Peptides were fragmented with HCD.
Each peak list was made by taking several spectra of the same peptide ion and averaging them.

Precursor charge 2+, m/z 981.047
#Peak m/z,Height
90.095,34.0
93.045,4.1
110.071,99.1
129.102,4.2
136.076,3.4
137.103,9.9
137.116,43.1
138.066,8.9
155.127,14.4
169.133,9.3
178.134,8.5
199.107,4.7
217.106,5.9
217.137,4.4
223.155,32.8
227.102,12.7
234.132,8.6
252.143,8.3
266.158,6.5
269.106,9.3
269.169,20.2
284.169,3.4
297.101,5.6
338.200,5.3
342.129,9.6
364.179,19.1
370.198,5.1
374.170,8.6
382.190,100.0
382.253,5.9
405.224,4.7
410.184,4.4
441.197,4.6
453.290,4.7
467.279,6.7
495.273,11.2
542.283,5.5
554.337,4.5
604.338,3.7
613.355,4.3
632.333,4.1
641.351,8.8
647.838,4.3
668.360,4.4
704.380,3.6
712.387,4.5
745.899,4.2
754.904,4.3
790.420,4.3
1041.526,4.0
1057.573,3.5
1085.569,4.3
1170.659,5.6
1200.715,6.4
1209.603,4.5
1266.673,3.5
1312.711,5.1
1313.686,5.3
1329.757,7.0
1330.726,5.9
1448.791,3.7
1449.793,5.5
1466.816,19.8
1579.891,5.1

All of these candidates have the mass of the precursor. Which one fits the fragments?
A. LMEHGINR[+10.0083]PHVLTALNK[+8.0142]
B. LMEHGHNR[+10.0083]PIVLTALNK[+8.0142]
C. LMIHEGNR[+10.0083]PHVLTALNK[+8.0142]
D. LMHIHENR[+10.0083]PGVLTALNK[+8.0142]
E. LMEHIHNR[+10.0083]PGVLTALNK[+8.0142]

D - LMHIHENR[+10.0083]PGVLTALNK[+8.0142]. The matched b and y ions number 11 for A, 11 for B, 12 for C, 16 for D and 13 for E.

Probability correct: 99%
Fragment assignments: imm(H) (110.071) | y1-H2O (137.116) | y1 (155.127) | a2 (217.137) | y2-NH3 (252.143) | internal-MH (269.106) | y2 (269.169) | b3-H2O (364.179) | b3 (382.190) | y3 (382.253) | y4 (453.290) | a4 (467.279) | b4 (495.273) | y5 (554.337) | a5 (604.338) | b5 (632.333) | b11^2+ (647.838) | b12^2+ (704.380) | b13-H2O^2+ (745.899) | b13^2+ (754.904) | b14^2+ (790.420) | b8 (1041.526) | y11 (1200.715) | y12 (1329.757) | y13-NH3 (1449.793) | y13 (1466.816)